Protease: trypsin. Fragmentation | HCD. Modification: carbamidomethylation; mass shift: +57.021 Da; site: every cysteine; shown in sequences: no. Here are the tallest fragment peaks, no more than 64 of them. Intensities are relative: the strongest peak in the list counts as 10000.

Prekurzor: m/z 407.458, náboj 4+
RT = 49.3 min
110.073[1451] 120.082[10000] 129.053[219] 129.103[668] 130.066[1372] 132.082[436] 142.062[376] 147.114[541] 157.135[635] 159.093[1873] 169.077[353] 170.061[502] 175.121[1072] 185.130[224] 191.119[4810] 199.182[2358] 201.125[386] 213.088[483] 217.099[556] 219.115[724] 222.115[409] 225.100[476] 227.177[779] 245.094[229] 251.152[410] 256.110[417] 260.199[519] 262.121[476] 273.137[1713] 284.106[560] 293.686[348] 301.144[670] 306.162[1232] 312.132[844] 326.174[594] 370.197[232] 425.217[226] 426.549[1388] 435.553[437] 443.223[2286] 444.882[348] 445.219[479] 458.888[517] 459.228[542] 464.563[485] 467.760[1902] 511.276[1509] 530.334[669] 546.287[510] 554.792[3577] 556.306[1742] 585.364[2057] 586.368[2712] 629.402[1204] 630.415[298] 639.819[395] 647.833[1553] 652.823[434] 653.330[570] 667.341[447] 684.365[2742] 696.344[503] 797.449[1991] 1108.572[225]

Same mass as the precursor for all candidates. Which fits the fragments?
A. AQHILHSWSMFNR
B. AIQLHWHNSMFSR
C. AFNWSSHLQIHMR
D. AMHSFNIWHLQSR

C
Matched b and y ions by option: 1 for A, 2 for B, 14 for C and 1 for D.

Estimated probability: 99%
Peak assignments: 175.121 [y(1)] | 306.162 [y(2)] | 443.223 [y(3)] | 222.115 [y(3)(2+)] | 556.306 [y(4)] | 684.365 [y(5)] | 797.449 [y(6)] | 467.760 [y(7)(2+)] | 511.276 [y(8)(2+)] | 1108.572 [y(9)] | 554.792 [y(9)(2+)] | 370.197 [y(9)(3+)] | 647.833 [y(10)(2+)] | 219.115 [b(2)] | 667.341 [y(5)-NH3] | 696.344 [y(11)-NH3(2+)] | 652.823 [b(11)-NH3(2+)] | 191.119 [a(2)] | 225.100 [int. SH] | 251.152 [int. HL] | 262.121 [int. FN] | 312.132 [int. SSH] | 425.217 [int. SSHL] | 110.073 [H immonium] | 120.082 [F immonium] | 159.093 [W immonium] | 653.330 [b(11)-NH3(2+)+i]